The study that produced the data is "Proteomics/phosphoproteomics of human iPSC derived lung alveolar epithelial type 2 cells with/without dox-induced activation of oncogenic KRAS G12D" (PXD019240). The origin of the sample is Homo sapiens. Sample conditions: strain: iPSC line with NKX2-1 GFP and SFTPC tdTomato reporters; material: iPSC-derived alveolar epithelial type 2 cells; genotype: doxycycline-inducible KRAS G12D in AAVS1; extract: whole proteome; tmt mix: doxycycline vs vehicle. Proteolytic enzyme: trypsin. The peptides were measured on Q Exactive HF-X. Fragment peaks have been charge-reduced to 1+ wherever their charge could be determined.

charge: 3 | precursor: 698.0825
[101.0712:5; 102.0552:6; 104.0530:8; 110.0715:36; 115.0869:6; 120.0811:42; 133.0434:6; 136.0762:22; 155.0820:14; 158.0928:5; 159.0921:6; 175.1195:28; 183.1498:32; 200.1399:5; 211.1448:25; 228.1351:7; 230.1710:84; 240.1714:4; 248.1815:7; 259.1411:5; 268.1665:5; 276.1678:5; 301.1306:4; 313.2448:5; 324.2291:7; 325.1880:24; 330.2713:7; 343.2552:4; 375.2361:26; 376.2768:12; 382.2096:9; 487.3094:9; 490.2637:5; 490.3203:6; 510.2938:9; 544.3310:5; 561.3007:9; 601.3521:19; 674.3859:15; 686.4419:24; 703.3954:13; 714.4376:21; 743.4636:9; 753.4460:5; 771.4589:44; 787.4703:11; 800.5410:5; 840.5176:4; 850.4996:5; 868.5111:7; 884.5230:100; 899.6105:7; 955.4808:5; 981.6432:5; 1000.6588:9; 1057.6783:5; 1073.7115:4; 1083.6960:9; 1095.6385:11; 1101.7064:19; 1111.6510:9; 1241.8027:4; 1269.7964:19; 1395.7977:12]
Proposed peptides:
  K[TMT6plex]EGGLGPLNIPLLADVTR, 95%
  [TMT6plex]-KEGGLGPLNIPLLADVTR, 5%
Mods: a TMT 6/10/11-plex tag on K1
Formula: C91[13C]4H163N24[15N]O27
Calculated mass: 2091.2255 Da
Error: +0.1 ppm
Backbone bonds with an ion: 16 of 17
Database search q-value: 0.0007
From protein: Peroxiredoxin-2 (PRDX2, P32119)
Protein positions: 92-109
Organism: Homo sapiens
Observed mass: 2091.226 Da
Order not shown by the fragments: K1-E2
Ions assigned (top candidate):
y1 +R 175.1195
y2 +T 276.1678
y3 +V 375.2361
y4 +D 490.2637
y5 +A 561.3007
y6 +L 674.3859
y7 +L 787.4703
y8 +P 884.5230
y10 +NI 1111.6510
b2 +K[TMT6plex]E 487.3094
b3 +G 544.3310
b4 +G 601.3521
b5 +L 714.4376
b6 +G 771.4589
b7 +P 868.5111
b9 +LN 1095.6385
y1-NH3 158.0928
y2-NH3 259.1411
b6-H2O 753.4460
b7-H2O 850.4996
a1 330.2713
a5 686.4419
a6 743.4636
a7 840.5176
int(GGL) 228.1351
int(LGP) 268.1665
int(IPL) 324.2291
int(PLN) 325.1880
int(GPLN) 382.2096
int(PLLAD) 510.2938
immonium E 102.0552
cleaved tag 230.1710